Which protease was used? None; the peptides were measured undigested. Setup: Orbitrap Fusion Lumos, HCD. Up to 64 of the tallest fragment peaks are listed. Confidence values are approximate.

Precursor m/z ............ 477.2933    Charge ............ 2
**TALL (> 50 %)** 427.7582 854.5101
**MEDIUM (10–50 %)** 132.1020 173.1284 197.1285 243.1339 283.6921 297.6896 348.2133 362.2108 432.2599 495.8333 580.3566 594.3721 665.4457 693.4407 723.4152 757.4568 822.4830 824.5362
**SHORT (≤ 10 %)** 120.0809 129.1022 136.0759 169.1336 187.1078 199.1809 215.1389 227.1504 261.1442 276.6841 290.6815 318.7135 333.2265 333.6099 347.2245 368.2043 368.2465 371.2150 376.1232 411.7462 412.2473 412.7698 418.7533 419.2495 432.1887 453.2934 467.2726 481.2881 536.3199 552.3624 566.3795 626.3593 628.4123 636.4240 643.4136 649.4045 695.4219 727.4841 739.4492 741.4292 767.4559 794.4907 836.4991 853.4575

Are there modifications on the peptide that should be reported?
No modifications to list.

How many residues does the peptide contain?
8 amino acid residues.

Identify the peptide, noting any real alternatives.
{"VPNRIIEI": 0.99}

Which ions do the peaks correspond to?
132.1020	y_1
261.1442	y_2
643.4136	y_5
757.4568	y_6
854.5101	y_7
427.7582	y_7++
197.1285	b_2
467.2726	b_4
580.3566	b_5
290.6815	b_5++
693.4407	b_6
347.2245	b_6++
822.4830	b_7
411.7462	b_7++
243.1339	y_2-H2O
739.4492	y_6-H2O
836.4991	y_7-H2O
418.7533	y_7-H2O++
419.2495	y_7-NH3++
169.1336	a_2
552.3624	a_5
665.4457	a_6
794.4907	a_7
368.2043	int. PNR
481.2881	int. PNRI
594.3721	int. PNRII
723.4152	int. PNRIIE

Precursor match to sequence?
Calculated m/z: 477.2926; error: +1.6 ppm.

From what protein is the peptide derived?
Myeloid cell nuclear differentiation antigen (MNDA, P41218), residues 295 to 302.